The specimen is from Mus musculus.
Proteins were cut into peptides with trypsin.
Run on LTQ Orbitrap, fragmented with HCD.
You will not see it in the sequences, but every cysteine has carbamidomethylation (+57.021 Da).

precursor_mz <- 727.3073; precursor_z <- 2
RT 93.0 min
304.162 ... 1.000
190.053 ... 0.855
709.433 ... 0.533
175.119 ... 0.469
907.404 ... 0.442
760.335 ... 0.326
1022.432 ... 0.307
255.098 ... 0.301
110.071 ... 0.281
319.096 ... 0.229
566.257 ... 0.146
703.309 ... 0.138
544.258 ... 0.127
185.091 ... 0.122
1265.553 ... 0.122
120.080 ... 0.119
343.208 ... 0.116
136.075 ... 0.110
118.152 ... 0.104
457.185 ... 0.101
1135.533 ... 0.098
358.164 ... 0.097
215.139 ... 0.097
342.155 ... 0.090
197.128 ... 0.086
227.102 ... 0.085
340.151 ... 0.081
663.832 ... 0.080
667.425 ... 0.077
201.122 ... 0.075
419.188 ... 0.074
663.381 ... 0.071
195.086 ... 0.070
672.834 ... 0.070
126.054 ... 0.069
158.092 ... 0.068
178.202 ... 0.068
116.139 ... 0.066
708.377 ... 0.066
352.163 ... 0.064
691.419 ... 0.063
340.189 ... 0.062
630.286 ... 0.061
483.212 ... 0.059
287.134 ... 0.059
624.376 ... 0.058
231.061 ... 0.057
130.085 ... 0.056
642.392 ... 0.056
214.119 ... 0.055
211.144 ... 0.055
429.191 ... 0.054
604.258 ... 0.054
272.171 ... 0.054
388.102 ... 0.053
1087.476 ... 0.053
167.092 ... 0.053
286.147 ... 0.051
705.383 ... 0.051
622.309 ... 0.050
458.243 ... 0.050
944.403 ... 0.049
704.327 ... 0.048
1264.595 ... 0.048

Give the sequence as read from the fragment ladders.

Precursor (2+) at m/z 727.3073: neutral mass 1452.600 Da.

y series (read from the C-terminus; start 19.018, water plus a proton):
y1 175.119: +156.101 = R
y2 304.162: +129.043 = E
y3 419.188: +115.026 = D
y4 566.257: +147.069 = F
y5 703.309: +137.052 = H
y6 760.335: +57.026 = G
y7 907.404: +147.069 = F
y8 1022.432: +115.028 = D
Delta (MH+ - last y): 431.18 = an open gap

Starting from a proton (1.007), the b series reads from the N-terminus:
b1 190.053: +189.046 = M(+15.99) with the terminal +42.01
b2 319.096: +129.043 = E

From b 319.096, y 1022.432 and the neutral mass: 113.09 = L/I

So the match is [Acetyl]-M[Oxidation]ELDFGHFDER, and its mass works out to 1452.598 Da. These steps cannot tell L from I.

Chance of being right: 99%
Matched peaks: 175.119 is y1, 304.162 is y2, 419.188 is y3, 566.257 is y4, 703.309 is y5, 352.163 is y5(2+), 760.335 is y6, 907.404 is y7, 1022.432 is y8, 190.053 is b1, 319.096 is b2, 158.092 is y1-NH3, 287.134 is y2-NH3, 255.098 is b2-CH4SO, 483.212 is b4-CH4SO, 167.092 is internal GH-CO, 195.086 is internal GH, 340.151 is internal ELD-H2O, 342.155 is internal FGH, 358.164 is internal ELD, 457.185 is internal DFGH, 110.071 is imm. H, 120.080 is imm. F